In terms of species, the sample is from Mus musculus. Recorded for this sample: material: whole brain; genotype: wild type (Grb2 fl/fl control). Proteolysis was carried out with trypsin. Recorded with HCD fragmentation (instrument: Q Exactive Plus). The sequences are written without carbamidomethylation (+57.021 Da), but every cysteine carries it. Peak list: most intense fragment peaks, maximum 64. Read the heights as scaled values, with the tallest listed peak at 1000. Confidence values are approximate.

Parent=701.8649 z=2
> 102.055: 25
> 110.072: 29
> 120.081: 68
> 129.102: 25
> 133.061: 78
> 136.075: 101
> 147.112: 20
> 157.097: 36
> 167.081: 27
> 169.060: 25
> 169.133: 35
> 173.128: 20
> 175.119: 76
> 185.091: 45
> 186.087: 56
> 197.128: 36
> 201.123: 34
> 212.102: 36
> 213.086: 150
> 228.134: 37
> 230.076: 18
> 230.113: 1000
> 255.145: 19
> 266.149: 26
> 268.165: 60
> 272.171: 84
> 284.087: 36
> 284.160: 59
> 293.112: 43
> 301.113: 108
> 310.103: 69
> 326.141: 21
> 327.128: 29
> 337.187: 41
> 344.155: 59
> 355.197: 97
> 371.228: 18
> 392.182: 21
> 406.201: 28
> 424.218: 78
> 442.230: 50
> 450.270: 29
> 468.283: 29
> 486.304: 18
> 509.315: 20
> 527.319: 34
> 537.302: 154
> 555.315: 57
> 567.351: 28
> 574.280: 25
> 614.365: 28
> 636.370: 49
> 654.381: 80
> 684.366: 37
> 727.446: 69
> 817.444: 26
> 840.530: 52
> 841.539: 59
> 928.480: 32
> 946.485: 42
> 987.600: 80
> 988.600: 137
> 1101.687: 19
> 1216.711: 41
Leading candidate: SPVASIVYELNPN
Certainty: firm, 99%
Modified residues: none
Chemical formula: C63H99N15O21
Theoretical neutral mass: 1401.7140 Da
Share of listed intensity explained: 68%
Bonds covered: 11 of 12
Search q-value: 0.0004
Taxon: Mus musculus
Fragment matches:
mz,ion
230.113,y2
537.302,b6-18
213.086,y2-17
136.075,Imm-Y
355.197,b4
654.381,b7
133.061,y1
424.218,b5-18
268.165,int(PVA)
344.155,y3
284.160,b3
555.315,b6
442.230,b5
636.370,b7-18
185.091,b2
293.112,int(YE)
946.485,b9
337.187,b4-18
228.134,int(LN)
157.097,a2
197.128,int(PV)
212.102,y2-18
169.133,int(PV-28)
527.319,a6
201.123,int(SI)
928.480,b9-18
468.283,int(PVASI)
327.128,y3-17
567.351,int(PVASIV)
167.081,b2-18
266.149,b3-18
817.444,b8
102.055,Imm-E
392.182,int(VYE)
173.128,int(SI-28)
371.228,int(VASI)